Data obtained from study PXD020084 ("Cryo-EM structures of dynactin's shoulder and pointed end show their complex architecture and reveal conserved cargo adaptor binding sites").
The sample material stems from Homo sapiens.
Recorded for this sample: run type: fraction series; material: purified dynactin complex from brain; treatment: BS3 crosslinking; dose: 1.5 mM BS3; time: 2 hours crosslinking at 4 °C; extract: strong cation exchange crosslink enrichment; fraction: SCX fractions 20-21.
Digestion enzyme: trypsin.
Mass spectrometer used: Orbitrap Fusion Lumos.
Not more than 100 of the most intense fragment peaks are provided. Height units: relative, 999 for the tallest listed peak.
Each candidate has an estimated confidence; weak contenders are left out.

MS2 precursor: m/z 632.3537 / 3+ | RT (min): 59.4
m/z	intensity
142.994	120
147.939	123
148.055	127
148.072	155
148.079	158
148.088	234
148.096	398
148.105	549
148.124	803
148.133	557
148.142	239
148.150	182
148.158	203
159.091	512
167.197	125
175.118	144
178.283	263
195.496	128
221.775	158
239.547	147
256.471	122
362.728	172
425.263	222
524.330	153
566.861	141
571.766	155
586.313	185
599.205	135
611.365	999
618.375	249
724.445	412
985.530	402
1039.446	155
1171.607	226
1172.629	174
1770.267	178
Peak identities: 175.118 y1+ +R | 425.263 y3+ +LH | 524.330 y4+ +V | 611.365 y5+ +S | 724.445 y6+ +L | 362.728 y6++ | 985.530 b9+ | 1171.607 b10+ +W | 586.313 b10++ | 148.079 y2-NH3++ | 159.091 imm(W)
Peptide candidates:
* LLRLDETSGWLSVLHR 0.90
Modifications: none
Chemical formula: C85H139N25O24
Calculated mass: 1894.0425 Da
Species: Homo sapiens
Measured neutral mass: 1894.039 Da
Residues the ladder does not order: L1-G9, L14-H15